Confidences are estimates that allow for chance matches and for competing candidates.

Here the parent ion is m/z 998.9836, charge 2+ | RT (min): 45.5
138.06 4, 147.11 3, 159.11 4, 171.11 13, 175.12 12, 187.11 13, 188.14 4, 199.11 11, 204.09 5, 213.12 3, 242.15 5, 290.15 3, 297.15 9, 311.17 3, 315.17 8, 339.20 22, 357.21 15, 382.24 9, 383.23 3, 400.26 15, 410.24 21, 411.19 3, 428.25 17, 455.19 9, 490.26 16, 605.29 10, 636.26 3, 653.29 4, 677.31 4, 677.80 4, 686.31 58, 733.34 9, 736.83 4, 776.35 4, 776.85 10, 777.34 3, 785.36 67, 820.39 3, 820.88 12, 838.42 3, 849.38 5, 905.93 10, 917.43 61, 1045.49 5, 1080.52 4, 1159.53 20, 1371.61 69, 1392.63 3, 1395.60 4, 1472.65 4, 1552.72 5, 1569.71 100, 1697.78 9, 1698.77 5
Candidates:
1. SVLGAPTPDNQPSGADTVDR (prob. 99%)
Modifications: none | Molecular formula: C82H133N25O33 | Calculated mass: 1995.9498 Da | Species: Nasonia vitripennis | Precursor neutral mass: 1995.953 Da
Interpreted peaks: 159.11: a2 | 171.11: LG internal | 175.12: y1 | 187.11: b2 | 199.11: PT internal | 242.15: LGA internal | 290.15: y2 | 339.20: b4-H2O | 357.21: b4 | 400.26: a5 | 410.24: b5-H2O | 411.19: PTPD internal | 428.25: b5 | 455.19: PDNQ internal | 490.26: y4 | 605.29: y5 | 653.29: PTPDNQ internal | 677.31: y13-H2O²⁺ | 677.80: y13-NH3²⁺ | 686.31: y13²⁺ | 733.34: y7 | 736.83: y14²⁺ | 776.35: y15-H2O²⁺ | 776.85: y15-NH3²⁺ | 785.36: y15²⁺ | 820.39: y8 | 820.88: y16²⁺ | 838.42: b9 | 849.38: y17²⁺ | 905.93: y18²⁺ | 917.43: y9 | 1045.49: y10 | 1080.52: b11 | 1159.53: y11 | 1371.61: y13 | 1472.65: y14 | 1569.71: y15 | 1697.78: y17

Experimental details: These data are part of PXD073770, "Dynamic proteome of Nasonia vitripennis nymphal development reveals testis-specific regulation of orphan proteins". The biological material was derived from Nasonia vitripennis. The protease here was trypsin. The measurements were made on Q Exactive HF.